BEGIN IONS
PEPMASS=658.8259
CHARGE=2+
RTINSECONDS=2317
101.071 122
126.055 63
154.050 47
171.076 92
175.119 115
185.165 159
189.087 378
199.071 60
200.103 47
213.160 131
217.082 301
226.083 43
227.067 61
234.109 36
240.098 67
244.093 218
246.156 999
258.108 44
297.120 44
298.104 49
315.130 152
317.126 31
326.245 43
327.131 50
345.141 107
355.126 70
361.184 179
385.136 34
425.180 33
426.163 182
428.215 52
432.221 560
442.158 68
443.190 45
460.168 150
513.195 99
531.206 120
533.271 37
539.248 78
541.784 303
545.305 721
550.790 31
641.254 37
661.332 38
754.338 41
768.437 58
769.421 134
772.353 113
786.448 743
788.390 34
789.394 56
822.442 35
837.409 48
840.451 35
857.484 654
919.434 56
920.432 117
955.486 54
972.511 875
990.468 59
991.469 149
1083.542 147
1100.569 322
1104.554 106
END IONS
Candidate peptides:
1. SEQDAQLIADAR [very high, 99%]
Formula: C53H89N17O22
Monoisotopic mass: 1315.6368 Da
Share of listed intensity explained: 81%
Measured neutral mass: 1315.637 Da
Annotated peaks:
m/z 175.119: y1
m/z 246.156: y2
m/z 361.184: y3
m/z 432.221: y4
m/z 545.305: y5
m/z 786.448: y7
m/z 857.484: y8
m/z 972.511: y9
m/z 1100.569: y10
m/z 550.790: y10^2
m/z 217.082: b2
m/z 345.141: b3
m/z 460.168: b4
m/z 531.206: b5
m/z 772.353: b7
m/z 768.437: y7-18
m/z 769.421: y7-17
m/z 840.451: y8-17
m/z 955.486: y9-17
m/z 1083.542: y10-17
m/z 541.784: y10-18^2
m/z 199.071: b2-18
m/z 327.131: b3-18
m/z 442.158: b4-18
m/z 513.195: b5-18
m/z 641.254: b6-18
m/z 754.338: b7-18
m/z 189.087: a2
m/z 200.103: int. AQ
m/z 240.098: int. EQ-18
m/z 244.093: int. QD
m/z 258.108: int. EQ
m/z 315.130: int. QDA
m/z 428.215: int. DAQL
m/z 443.190: int. QDAQ
m/z 101.071: immonium Q
Likely also present: VLLAMQEQQQK (2+, m/z 658.36): b2 213.160, b3 326.245, y6 788.390, y7 919.434, y8 990.468

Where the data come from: The sample was sourced from Lathyrus oleraceus. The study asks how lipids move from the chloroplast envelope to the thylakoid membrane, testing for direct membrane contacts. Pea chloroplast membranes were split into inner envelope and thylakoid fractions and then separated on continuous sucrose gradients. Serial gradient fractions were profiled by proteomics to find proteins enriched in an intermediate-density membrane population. Conditions of this sample: material: chloroplast membrane fraction; extract: sucrose gradient membrane fraction, in-gel tryptic digest. The peptides come from proteins digested with trypsin. Instrument | Orbitrap Eclipse.